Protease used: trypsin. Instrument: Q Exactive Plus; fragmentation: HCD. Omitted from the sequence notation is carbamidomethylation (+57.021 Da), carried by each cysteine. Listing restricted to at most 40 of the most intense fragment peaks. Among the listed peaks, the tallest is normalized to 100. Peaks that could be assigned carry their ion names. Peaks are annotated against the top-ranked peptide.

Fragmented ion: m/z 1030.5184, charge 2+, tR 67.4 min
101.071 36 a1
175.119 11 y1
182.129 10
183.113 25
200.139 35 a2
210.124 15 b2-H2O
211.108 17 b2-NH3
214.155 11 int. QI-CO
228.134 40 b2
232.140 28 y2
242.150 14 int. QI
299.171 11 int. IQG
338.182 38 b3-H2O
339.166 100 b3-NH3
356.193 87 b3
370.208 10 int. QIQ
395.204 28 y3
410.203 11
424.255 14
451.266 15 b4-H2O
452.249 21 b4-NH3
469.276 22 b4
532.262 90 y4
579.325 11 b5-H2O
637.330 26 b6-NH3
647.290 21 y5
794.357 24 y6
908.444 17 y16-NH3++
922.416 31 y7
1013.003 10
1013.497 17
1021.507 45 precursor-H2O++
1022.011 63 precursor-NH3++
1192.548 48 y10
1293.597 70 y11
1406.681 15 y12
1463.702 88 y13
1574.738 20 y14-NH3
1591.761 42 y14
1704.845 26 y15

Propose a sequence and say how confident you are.
QVQIQGLTGNVQFDHYGR, 0.99

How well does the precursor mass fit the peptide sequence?
Theory gives m/z 1030.5190; the error is then -0.6 ppm.

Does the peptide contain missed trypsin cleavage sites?
No, none.